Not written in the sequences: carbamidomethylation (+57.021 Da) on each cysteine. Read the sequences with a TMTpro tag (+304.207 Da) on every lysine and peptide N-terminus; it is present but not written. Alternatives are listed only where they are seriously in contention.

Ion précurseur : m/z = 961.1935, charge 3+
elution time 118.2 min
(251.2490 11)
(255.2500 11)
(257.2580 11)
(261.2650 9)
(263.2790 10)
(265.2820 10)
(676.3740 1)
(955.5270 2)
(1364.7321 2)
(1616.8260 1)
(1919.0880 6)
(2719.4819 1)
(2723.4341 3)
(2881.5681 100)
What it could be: {"ALQSNSPMAALAATGKEEGLSAR": "low, 60%"}
Precursor neutral mass: 2880.559 Da
Peak identities: 2881.57: precursor, 955.53: precursor-NH3+++, 676.37: y10++

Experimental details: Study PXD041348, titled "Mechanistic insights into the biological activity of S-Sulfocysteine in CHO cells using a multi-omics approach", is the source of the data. The origin of the sample is Cricetulus griseus. Sample conditions: run type: fraction series; strain: CHO-K1 GS; material: cells; extract: tryptic peptides, high pH reversed-phase fraction; fraction: fraction 3. Enzyme: trypsin. MS instrument: timsTOF Pro.